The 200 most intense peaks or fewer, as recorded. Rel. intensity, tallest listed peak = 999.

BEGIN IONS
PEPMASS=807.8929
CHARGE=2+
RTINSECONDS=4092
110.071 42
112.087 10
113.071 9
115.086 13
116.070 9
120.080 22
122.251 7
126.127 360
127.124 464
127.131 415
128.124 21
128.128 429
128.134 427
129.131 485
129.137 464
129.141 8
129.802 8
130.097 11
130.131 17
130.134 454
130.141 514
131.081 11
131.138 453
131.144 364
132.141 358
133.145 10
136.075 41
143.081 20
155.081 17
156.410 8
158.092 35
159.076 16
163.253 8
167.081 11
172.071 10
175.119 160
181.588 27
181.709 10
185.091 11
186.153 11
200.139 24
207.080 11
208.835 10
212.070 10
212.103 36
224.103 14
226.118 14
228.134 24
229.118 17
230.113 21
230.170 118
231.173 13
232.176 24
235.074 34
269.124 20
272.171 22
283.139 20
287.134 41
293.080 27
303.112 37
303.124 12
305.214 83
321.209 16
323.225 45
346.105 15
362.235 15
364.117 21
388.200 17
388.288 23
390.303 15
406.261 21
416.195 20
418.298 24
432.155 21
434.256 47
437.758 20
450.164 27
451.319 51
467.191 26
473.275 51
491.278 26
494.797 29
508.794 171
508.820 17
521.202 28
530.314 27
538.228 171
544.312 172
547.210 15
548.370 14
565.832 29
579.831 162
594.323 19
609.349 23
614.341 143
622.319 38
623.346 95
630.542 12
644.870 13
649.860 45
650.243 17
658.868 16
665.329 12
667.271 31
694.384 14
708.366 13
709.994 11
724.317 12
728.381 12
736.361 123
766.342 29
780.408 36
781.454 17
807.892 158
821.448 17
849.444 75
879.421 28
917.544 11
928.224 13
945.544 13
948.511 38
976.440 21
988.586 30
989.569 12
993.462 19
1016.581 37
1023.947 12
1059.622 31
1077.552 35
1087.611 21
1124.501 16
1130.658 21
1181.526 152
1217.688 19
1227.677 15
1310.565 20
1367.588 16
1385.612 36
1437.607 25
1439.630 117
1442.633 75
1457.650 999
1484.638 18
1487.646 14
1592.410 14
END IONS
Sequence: [TMTpro]-EGMNIVEAM[Dioxidation]ER, 0.90
Formula: C59[13C]7H112N16[15N]2O24S2
Calculated monoisotopic mass: 1613.7714 Da
Error: -0.1 ppm
Protein match: Peptidyl-prolyl cis-trans isomerase A (Ppia, P17742)
Position in protein: 134-144
Protein's organism: Mus musculus
Neutral mass: 1613.771 Da
Residues whose order the peaks leave open: M9-E10
Fragment annotation:
ion	m/z
y1	175.119
y3	467.191
y4	538.228
y5	667.271
y6	766.342
y7	879.421
y8	993.462
y9	1124.501
y10	1181.526
b1	434.256
b2	491.278
b3	622.319
b4	736.361
b5	849.444
b6	948.511
b7	1077.552
y1-17	158.092
y2-17	287.134
y3-17	450.164
y4-17	521.202
y5-17	650.243
y8-17	976.440
a1	406.261
a3	594.323
a4	708.366
a5	821.448
p^2+	807.892
internal-GMN	303.112
internal-EAM[Dioxidation]-18	346.105
internal-EAM[Dioxidation]	364.117
internal-GMNI	416.195
immonium R-17	112.087
tag ion	305.214
reporter	126.127
reporter	127.124
reporter	127.131
reporter	128.124
reporter	128.128
reporter	128.134
reporter	129.131
reporter	129.137
reporter	129.141
reporter	130.131
reporter	130.134
reporter	130.141
reporter	131.138
reporter	131.144
reporter	132.141
reporter	133.145

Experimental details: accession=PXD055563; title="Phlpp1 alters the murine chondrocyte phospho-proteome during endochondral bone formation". Organism(s): Mus musculus. The sample: material: chondrocytes; extract: total protein (unenriched); fraction: 04. Digestion enzyme: trypsin. The measurements were made on Orbitrap Fusion Lumos.